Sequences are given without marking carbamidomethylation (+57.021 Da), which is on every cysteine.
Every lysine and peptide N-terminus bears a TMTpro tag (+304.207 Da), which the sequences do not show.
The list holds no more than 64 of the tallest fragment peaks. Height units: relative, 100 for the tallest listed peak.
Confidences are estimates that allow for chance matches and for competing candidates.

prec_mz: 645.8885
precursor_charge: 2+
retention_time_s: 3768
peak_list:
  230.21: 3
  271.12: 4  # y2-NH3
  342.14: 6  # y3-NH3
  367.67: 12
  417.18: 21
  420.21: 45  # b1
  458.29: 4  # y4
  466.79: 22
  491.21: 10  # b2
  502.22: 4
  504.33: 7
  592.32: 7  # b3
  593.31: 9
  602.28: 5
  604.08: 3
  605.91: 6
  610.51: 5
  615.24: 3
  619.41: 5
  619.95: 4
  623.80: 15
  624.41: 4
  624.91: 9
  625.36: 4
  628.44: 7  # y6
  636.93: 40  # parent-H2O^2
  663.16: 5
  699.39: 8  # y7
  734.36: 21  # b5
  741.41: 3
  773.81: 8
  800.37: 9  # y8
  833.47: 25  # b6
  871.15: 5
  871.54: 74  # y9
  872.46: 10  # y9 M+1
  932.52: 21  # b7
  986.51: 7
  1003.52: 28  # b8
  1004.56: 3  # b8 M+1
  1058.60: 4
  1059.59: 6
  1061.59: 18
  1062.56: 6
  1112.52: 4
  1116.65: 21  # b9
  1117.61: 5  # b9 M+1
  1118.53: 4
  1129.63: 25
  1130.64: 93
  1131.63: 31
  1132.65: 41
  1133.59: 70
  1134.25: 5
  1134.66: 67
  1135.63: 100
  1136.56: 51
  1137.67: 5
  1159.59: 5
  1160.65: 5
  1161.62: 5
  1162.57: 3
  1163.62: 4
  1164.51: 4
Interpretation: DATAAVVALR
Probability correct: 0.99
Not ruled out: none in contention
Modified residues: only the fixed ones
Chemical formula: C50[13C]7H100N14[15N]2O17
Calculated monoisotopic mass: 1289.7628 Da
Mass error: -0.3 ppm
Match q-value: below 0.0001
Protein: Uncharacterized protein (KY5_0425, A0A291Q1P0)
Protein positions: 213-222
Measured neutral mass: 1289.762 Da
Order taken from the database: none

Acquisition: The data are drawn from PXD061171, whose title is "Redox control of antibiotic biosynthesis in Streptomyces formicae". The sample is from Streptomyces formicae. The peptides result from digestion with trypsin. Data were collected with CID fragmentation on Orbitrap Eclipse. The fragment scans are low resolution (about ±0.5 m/z).